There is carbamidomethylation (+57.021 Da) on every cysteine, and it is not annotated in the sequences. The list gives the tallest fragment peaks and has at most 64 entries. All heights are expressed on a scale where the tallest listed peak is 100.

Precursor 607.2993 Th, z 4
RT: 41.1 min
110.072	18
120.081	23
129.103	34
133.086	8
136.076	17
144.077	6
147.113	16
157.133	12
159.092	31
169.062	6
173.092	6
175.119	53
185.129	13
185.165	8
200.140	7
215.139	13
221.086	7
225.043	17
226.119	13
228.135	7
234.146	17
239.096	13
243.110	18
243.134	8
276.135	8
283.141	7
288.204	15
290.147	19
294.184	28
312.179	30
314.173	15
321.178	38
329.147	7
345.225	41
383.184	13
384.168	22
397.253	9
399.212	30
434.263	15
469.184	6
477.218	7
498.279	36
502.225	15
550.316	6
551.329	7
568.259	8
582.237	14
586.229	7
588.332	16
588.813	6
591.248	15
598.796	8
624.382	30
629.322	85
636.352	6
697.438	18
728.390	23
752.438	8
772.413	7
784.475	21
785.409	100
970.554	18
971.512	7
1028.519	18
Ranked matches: {"[+42.0106]-EAIQACKLAQENGWGVMVSHR": "90%"}
Mods: acetylation on the N-terminus | Elemental formula: C103H164N32O32S2 | Matched intensity: 37% | Bonds covered: 8 of 20 | Species: Homo sapiens | Precursor neutral mass: 2425.168 Da
Ion assignments:
175.119	y1
312.179	y2
399.212	y3
498.279	y4
629.322	y5
728.390	y6
785.409	y7
1028.519	y9
329.147	int. AQE
110.072	Imm-H
159.092	Imm-W

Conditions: Source species: Homo sapiens. Spectra were acquired by HCD fragmentation.